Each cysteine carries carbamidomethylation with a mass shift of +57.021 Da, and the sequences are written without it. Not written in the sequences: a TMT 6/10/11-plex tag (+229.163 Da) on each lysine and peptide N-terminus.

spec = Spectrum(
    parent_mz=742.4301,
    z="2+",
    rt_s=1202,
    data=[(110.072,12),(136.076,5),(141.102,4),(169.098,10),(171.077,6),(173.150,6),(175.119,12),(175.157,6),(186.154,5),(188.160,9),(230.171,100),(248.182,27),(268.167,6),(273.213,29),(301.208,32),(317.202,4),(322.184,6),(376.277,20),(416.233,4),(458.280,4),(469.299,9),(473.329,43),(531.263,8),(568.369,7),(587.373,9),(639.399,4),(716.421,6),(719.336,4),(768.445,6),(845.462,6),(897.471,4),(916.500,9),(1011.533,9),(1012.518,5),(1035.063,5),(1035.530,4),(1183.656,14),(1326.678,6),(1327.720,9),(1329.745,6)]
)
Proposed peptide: APAVAEENPK
Estimated confidence: firm
Mods: only the fixed ones; Elemental formula: C60[13C]8H112N14[15N]2O20; Theoretical neutral mass: 1482.8448 Da; Precursor error: +0.6 ppm; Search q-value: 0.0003; Organism: Homo sapiens; Stretches of unproven order: P2-A3
Matched peaks: 141.102: int PA-28, 169.098: int PA, 230.171: intact tag, 268.167: int PAV, 273.213: a1, 301.208: b1, 376.277: y1, 469.299: b3, 473.329: y2, 568.369: b4, 587.373: y3, 639.399: b5, 716.421: y4, 768.445: b6, 845.462: y5, 916.500: y6, 1011.533: b8, 1183.656: y9

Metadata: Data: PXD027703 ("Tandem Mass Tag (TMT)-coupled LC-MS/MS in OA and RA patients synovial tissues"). The sample was sourced from Homo sapiens. Recorded for this sample: run type: fraction series; material: synovial tissue; mixed groups: rheumatoid arthritis pools and osteoarthritis pools; extract: high pH reversed-phase peptide fraction. The sample was digested using trypsin. These are HCD spectra acquired on Q Exactive.